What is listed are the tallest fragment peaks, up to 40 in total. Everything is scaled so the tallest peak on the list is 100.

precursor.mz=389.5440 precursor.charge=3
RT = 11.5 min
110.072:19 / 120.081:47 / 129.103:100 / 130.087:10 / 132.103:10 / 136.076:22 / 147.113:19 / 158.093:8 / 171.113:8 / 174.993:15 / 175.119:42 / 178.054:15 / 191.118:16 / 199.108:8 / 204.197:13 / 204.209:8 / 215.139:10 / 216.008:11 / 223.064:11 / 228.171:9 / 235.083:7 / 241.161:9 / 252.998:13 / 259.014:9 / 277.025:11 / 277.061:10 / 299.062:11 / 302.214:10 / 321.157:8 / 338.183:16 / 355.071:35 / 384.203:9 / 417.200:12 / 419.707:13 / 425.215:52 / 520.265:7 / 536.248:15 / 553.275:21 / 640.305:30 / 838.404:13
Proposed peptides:
1. VKTPTSQSYR	confident, 98%
Mods: none
Molecular formula: C50H83N15O17
Monoisotopic mass: 1165.6091 Da
Backbone bonds with an ion: 7 of 9
Protein match: Zinc finger protein 281 (ZNF281, Q9Y2X9)
Order not fixed by the main ion series: V1-K2, P4-T5
Fragment matches:
- y1 +R, 175.119
- y2 +Y, 338.183
- y3 +S, 425.215
- y4 +Q, 553.275
- y5 +S, 640.305
- y7 +PT, 838.404
- y7++, 419.707
- b2 +VK, 228.171
- y1-NH3, 158.093
- y2-NH3, 321.157
- y4-NH3, 536.248
- immonium Y, 136.076

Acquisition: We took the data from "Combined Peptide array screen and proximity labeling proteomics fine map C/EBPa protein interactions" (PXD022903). The sample material stems from Homo sapiens. Sample details: strain: NB4; material: cells; extract: neutravidin pulldown of biotinylated proteins; method: BioID, label-free DDA, Q Exactive HF-X. Proteins were proteolysed with trypsin. Ion dissociation was performed by HCD.